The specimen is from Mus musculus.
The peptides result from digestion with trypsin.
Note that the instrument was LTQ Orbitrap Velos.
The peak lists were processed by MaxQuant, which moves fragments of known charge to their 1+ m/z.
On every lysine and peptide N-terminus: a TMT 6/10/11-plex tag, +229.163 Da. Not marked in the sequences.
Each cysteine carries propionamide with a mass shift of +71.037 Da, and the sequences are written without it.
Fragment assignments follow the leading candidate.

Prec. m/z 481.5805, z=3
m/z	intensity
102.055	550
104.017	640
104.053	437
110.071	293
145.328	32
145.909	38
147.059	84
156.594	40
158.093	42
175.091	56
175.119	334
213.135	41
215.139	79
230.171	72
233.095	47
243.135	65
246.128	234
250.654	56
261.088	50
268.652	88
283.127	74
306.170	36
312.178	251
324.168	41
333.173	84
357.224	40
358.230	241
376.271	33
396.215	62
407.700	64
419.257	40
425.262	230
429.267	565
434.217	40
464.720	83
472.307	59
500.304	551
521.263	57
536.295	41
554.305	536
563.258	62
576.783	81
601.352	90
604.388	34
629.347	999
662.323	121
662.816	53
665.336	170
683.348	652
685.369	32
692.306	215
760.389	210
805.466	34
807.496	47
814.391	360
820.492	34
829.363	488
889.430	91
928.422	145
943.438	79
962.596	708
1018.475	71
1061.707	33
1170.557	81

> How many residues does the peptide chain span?
Its length is 10 residues.

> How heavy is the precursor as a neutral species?
M = (m/z − 1.00728) × 3 = 1441.720 Da.

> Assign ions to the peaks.
175.12,y1
312.18,y2
156.59,y2++
425.26,y3
213.14,y3++
554.31,y4
683.35,y5
814.39,y6
407.70,y6++
943.44,y7
358.23,b1
429.27,b2
500.30,b3
629.35,b4
760.39,b5
889.43,b6
1018.48,b7
158.09,y1-NH3
536.30,y4-H2O
268.65,y4-H2O++
665.34,y5-H2O
333.17,y5-H2O++
472.31,a3
601.35,a4
215.14,int(EL-CO)
243.14,int(EL)
102.06,imm E
104.05,imm M
110.07,imm H
230.17,cleaved tag

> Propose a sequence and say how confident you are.
QAAEMEELHR [high]

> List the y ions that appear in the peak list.
y1, y2, y3, y4, y5, y6 and y7.